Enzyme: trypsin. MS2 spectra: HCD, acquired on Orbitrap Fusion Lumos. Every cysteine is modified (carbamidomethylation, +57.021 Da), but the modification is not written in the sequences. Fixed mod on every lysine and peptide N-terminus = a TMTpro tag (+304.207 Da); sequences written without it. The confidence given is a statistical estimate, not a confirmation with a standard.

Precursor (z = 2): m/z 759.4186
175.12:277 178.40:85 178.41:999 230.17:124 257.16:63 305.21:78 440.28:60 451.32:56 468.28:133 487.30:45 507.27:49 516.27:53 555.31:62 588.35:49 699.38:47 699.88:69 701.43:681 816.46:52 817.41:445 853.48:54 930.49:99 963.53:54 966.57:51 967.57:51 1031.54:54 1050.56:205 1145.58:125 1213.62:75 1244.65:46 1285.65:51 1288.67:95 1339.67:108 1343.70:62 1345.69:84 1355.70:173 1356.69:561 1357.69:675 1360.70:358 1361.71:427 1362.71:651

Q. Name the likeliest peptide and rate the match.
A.
- YSFDITNVVR, probability 99%

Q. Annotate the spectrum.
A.
- y1, 175.12
- y2-NH3, 257.16
- whole tag, 305.21
- a1, 440.28
- b1, 468.28
- y4, 487.30
- b2, 555.31
- y5, 588.35
- y6, 701.43
- y7, 816.46
- b4, 817.41
- b5, 930.49
- y8, 963.53
- b6, 1031.54
- y9, 1050.56
- b7, 1145.58
- b8, 1244.65

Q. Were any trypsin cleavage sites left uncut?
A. Zero.

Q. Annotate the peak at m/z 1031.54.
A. Ion: b6. m/z: 1031.54. Corresponds to the first 6 residues (YSFDIT), charge 1+.

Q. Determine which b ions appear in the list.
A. b1, b2, b4, b5, b6, b7 and b8.

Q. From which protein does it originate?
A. Beta-mannosidase (MANBA, O00462), residues 126 to 135.